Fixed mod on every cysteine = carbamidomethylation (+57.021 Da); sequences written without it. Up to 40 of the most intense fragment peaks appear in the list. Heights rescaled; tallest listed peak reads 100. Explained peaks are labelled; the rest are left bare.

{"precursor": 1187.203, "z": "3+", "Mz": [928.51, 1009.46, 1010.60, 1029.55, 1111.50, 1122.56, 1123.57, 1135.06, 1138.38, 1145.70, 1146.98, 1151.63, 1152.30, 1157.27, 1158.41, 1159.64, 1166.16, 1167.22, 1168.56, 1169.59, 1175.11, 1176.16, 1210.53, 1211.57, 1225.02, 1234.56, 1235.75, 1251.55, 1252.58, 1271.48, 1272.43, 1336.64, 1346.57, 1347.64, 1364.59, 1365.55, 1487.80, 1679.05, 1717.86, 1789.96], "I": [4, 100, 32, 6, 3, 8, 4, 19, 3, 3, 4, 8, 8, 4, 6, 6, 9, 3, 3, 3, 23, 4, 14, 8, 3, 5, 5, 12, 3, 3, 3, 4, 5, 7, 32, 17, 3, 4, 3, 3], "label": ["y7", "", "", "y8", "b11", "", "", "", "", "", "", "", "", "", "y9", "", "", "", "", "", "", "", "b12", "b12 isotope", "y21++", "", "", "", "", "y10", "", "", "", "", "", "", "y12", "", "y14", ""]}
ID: TTSGGDKDEGYVPSN[+0.9840]YVATEDTLETYEWFVGK - possible, 60%; TTSGGDKDEGYVPSNYVATEDTLETYEWFVGK with an M+1 precursor - unlikely, 20%; other - unlikely, 20%
The 1 Da shift has two readings: isotope or deamidation.

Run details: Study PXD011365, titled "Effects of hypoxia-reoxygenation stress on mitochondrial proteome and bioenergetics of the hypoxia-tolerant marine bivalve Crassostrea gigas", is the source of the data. The sample material stems from Magallana gigas. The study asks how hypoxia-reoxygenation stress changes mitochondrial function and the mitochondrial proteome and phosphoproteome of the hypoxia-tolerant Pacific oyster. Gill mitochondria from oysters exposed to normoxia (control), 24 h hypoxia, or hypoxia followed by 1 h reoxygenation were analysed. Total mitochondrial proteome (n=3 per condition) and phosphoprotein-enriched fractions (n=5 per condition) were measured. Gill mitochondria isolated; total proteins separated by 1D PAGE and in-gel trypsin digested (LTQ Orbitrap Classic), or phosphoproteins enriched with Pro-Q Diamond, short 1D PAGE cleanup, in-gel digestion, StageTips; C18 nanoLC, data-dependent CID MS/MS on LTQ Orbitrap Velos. The sample: material: gill mitochondria; extract: phosphoprotein-enriched mitochondrial proteins. Digestion enzyme: trypsin. Fragment m/z values are accurate only to about 0.5.